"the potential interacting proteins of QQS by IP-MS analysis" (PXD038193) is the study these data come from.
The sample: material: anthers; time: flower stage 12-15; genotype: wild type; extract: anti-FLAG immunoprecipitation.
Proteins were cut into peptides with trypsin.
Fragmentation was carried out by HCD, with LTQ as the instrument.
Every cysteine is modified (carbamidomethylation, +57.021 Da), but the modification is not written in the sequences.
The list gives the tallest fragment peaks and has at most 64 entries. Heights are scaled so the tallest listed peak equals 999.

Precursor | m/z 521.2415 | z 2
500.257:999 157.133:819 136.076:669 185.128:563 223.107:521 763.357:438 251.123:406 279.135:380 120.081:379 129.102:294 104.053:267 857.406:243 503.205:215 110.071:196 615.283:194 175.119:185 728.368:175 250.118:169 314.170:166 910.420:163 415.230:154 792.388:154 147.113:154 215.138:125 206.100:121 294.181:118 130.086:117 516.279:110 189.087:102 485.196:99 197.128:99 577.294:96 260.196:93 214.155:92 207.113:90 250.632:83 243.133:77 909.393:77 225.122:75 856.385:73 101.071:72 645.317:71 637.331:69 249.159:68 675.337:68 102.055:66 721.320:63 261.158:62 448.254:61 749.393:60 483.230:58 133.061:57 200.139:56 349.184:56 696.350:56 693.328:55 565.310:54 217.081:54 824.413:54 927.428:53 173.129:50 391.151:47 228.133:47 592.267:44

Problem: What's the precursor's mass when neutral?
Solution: 1040.468 Da, obtained as 2 × (m/z − 1.00728).

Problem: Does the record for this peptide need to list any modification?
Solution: No modification to report.

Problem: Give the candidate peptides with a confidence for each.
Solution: MFGEEVSSR (confidence 90%)

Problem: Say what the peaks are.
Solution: 102.055 = imm. E; 104.053 = imm. M; 120.081 = imm. F; 175.119 = y(1); 251.123 = a(2); 349.184 = y(3); 448.254 = y(4); 577.294 = y(5); 763.357 = y(7); 910.420 = y(8)
Looks chimeric with: SYFETPNGK [z=2] - 147.113 = y(1); 415.230 = y(4); 516.279 = y(5); 645.317 = y(6); 792.388 = y(7)